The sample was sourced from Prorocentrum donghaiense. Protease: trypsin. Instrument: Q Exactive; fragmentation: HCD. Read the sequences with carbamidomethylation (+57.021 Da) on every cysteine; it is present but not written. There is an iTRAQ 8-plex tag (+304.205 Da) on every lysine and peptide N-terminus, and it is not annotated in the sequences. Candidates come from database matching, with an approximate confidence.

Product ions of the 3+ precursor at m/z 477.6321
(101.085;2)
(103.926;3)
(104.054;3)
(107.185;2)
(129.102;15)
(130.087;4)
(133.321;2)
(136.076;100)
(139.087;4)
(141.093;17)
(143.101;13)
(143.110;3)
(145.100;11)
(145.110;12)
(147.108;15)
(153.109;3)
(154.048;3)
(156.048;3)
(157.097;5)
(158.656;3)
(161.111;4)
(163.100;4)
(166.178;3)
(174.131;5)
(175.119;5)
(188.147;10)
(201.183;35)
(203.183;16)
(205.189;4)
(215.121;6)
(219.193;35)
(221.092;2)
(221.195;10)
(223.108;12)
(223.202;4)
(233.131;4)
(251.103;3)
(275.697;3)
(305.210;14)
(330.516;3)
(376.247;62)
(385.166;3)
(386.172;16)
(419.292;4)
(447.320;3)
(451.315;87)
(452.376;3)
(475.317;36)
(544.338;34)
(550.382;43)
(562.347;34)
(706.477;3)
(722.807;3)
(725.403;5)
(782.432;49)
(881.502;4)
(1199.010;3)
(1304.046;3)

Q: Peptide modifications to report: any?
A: None to report.

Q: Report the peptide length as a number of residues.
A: It contains 8 residues.

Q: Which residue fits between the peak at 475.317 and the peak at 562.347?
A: gap=87.030; residue=serine (S); residue mass=87.032

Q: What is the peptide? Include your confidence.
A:
* AVSYGVVK, 99%

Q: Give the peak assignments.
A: 136.076 [immonium Y], 451.315 [y1], 376.247 [b1], 782.432 [b5], 550.382 [y2], 475.317 [b2], 562.347 [b3], 544.338 [b3-H2O], 129.102 [int. GV-CO], 305.210 [intact tag], 223.108 [int. SY-CO], 157.097 [int. GV], 725.403 [b4], 881.502 [b6], 706.477 [y4], 275.697 [y2++], 447.320 [a2], 251.103 [int. SY], 221.092 [int. YG]

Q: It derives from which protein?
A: fructose-bisphosphate aldolase (PCOR1329_LOCUS80116, A0ABN9XZF7, Prorocentrum cordatum), residues 45 to 52.

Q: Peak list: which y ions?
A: y1, y2 and y4.

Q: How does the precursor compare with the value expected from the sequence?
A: Error -0.7 ppm vs. calculated m/z 477.6324.